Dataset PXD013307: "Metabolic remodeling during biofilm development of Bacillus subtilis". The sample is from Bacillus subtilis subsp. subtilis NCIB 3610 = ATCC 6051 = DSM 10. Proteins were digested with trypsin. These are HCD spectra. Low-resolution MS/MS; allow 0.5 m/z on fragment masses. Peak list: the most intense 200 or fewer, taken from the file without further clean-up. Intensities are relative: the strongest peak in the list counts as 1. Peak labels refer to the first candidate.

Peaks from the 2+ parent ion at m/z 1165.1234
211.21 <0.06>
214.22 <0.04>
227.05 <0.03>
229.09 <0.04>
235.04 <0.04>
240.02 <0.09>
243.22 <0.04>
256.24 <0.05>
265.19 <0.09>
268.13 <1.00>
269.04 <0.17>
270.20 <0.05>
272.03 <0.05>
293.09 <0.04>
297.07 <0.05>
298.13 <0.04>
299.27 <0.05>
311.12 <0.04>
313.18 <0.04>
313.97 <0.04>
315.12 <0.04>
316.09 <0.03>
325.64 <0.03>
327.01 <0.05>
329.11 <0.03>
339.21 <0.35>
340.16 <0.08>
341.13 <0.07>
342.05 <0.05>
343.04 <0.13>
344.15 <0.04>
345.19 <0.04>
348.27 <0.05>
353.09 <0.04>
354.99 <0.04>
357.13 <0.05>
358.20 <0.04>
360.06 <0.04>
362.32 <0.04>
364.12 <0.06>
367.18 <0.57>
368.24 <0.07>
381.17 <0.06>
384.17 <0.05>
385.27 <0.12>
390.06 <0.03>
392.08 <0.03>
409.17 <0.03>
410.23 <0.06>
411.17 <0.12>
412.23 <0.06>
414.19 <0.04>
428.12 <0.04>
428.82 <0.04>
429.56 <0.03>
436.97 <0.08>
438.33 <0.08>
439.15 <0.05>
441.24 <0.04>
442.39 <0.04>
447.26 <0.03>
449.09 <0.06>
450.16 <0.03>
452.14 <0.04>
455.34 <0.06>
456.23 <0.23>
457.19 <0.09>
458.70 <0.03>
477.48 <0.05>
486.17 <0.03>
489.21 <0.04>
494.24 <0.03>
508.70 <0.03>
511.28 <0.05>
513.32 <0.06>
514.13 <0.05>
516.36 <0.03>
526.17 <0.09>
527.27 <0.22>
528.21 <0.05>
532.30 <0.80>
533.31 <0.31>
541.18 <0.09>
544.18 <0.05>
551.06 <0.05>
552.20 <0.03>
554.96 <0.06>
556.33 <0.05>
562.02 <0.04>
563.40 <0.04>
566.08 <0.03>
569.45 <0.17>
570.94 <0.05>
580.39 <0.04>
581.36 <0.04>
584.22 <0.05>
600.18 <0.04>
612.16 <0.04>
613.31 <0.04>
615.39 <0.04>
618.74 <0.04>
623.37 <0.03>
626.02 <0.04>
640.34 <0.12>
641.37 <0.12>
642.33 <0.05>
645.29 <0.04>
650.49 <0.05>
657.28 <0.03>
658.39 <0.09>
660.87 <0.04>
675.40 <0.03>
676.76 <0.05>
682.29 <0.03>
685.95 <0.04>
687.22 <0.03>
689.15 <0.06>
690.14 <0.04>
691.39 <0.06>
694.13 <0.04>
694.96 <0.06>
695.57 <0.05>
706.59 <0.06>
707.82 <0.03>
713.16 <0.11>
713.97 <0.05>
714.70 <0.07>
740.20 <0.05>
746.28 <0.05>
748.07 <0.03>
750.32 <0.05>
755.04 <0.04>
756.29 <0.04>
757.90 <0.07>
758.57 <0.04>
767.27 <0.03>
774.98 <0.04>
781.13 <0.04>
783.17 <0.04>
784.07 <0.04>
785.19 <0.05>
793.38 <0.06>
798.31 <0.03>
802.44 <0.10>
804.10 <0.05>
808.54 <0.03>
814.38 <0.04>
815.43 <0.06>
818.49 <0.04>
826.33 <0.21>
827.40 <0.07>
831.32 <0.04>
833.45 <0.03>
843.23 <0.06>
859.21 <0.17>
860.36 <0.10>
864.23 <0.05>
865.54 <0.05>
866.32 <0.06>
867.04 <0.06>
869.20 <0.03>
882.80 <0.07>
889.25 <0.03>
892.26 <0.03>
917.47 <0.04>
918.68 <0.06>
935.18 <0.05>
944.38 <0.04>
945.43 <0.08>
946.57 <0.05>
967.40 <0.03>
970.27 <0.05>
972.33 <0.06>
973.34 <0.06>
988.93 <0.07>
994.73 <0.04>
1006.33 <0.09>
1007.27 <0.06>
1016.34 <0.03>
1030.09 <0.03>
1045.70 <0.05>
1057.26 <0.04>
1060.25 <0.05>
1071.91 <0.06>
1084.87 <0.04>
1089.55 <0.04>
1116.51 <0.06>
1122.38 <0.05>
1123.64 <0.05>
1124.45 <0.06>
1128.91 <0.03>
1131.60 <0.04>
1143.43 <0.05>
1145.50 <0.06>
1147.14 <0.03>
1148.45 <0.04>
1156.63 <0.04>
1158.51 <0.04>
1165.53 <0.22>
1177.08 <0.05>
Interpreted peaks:
| m/z | ion |
|---|---|
| 265.19 | y2 |
| 532.30 | y5 |
| 256.24 | b3 |
| 385.27 | b4 |
| 456.23 | b5 |
| 569.45 | b6 |
| 640.34 | b7 |
| 826.33 | b9 |
| 1123.64 | b12 |
| 367.18 | b4-H2O |
| 438.33 | b5-H2O |
| 368.24 | b4-H2O M+1 |
| 457.19 | b5 M+1 |
| 533.31 | y5 M+1 |
| 827.40 | b9 M+1 |
Sequence: IAAEAIAGEPAEIDYLGIPAVVF
Confidence in the match: very high
Also possible: none found
Molecular formula: C109H169N23O33
Calculated monoisotopic mass: 2328.2253 Da
Intensity explained: 22%
Cleavages seen: 9 of 22
Taxon: Bacillus subtilis
Residues the ladder does not order: I1-A3, G8-E9, P10-E12, I13-I18, P19-V21, V22-F23